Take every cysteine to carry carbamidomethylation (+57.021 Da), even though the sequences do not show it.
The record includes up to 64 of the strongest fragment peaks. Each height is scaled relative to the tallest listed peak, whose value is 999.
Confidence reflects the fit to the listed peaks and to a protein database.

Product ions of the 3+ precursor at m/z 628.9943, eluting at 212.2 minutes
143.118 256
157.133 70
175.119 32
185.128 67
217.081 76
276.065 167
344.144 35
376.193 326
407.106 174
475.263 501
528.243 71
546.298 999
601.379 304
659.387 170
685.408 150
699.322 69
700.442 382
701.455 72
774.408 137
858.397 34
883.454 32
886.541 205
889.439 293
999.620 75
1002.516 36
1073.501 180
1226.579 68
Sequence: GLN(+0.98)GADAVLALDDIAVSNR [0.55] or another sequence or form [0.45]
Neutral mass: 1883.961 Da
Fragment ions: 143.118 (a2), 157.133 (internal LA-28), 175.119 (y1), 185.128 (internal LA), 344.144 (internal LDD), 376.193 (y3), 475.263 (y4), 546.298 (y5), 659.387 (y6), 699.322 (b8), 774.408 (y7), 883.454 (b10), 889.439 (y8), 1002.516 (y9), 1226.579 (b13)

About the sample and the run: The specimen is from Pseudomonas putida KT2440. Sample conditions: strain: PaW85 (KT2440 isogenic); material: whole cells; genotype: wild type; medium: M9 glucose + casamino acids; time: mid-log phase. Digestion protease: trypsin. The mass spectrometer used for acquisition was LTQ Orbitrap XL.